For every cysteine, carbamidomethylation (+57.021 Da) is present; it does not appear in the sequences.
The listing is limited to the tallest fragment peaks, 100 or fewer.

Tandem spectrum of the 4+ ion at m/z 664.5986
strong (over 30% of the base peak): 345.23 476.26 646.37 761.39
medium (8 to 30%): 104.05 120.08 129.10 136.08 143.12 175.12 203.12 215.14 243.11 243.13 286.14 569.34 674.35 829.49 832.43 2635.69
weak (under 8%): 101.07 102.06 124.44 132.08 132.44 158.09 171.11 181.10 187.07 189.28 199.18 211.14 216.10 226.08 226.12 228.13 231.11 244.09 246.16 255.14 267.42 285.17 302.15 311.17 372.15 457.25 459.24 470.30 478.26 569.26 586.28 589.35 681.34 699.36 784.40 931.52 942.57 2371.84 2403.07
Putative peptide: IENQEGLDNIDKILEVADGIMVAR - probable
Monoisotopic mass: 2654.3585 Da
Mass error: +2.5 ppm
Protein match: Pyruvate kinase (pyk, A0AAE6M8U2)
Protein positions: 220-243
Residues whose order the peaks leave open: I1-E2, N3-E15
Identified fragments:
  175.12 y1
  246.16 y2
  345.23 y3
  476.26 y4
  589.35 y5
  646.37 y6
  761.39 y7
  832.43 y8
  931.52 y9
  243.13 b2
  158.09 y1-NH3
  459.24 y4-NH3
  457.25 y9-H2O 2+
  215.14 a2
  143.12 GL-CO internal
  171.11 GL internal
  187.07 EG internal
  203.12 MV-CO internal
  216.10 EN-CO internal
  226.08 EN-H2O internal
  228.13 NI internal
  231.11 MV internal
  243.11 NQ internal
  244.09 EN internal
  286.14 GLD internal
  302.15 GIM internal
  372.15 ENQ internal
  470.30 IDKI internal
  101.07 imm(Q)
  102.06 imm(E)
  104.05 imm(M)

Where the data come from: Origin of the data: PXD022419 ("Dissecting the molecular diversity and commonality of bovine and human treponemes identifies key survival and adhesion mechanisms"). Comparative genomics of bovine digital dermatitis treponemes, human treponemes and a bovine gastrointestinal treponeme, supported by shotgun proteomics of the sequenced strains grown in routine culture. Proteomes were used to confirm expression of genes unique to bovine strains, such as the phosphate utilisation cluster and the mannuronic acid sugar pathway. Sample details: material: cell pellet. Cleaved with trypsin. Spectra from Q Exactive.